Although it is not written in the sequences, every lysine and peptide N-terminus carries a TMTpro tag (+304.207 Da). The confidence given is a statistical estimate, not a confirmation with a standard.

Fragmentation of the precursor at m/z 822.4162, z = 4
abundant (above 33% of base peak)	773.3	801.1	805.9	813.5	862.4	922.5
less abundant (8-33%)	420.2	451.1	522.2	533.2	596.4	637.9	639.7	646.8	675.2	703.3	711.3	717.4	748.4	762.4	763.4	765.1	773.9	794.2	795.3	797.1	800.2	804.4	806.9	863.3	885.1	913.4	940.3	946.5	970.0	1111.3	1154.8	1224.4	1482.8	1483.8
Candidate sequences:
  DGDVTVTNDGATILSM(ox)M(ox)DVDHQIAK (highly likely)
Modified residues: oxidation on M16 and oxidation on M17
Chemical formula: C125[13C]14H230N32[15N]4O50S2
Mass error: +0.1 ppm
Cleavages seen: 8 of 24
From protein: T-complex protein 1 subunit epsilon (CCT5, P48643)
Protein positions: 65-89
Observed mass: 3285.636 Da
Stretches of unproven order: G2-G10, T12-I13, M16-I23
Fragment assignments:
mz,ion
420.2,b1
451.1,y1
522.2,y2
639.7,b10^2
646.8,y14^3
675.2,b11^2
762.4,y10^2
773.3,b13-H2O^2
805.9,y11^2
862.4,y12^2
970.0,y14^2

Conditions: The sample was sourced from Homo sapiens. Experimental condition: strain: THP-1; material: cells, anti-FLAG immunoprecipitate; treatment: anti-FLAG pull-down; mixed bait: parental, FLAG-KANSL2, FLAG-KANSL3, FLAG-KAT8. The peptides come from proteins digested with trypsin. For these measurements the instrument was Orbitrap Fusion Lumos and fragmentation was done by CID. Low-resolution MS/MS; allow 0.5 m/z on fragment masses.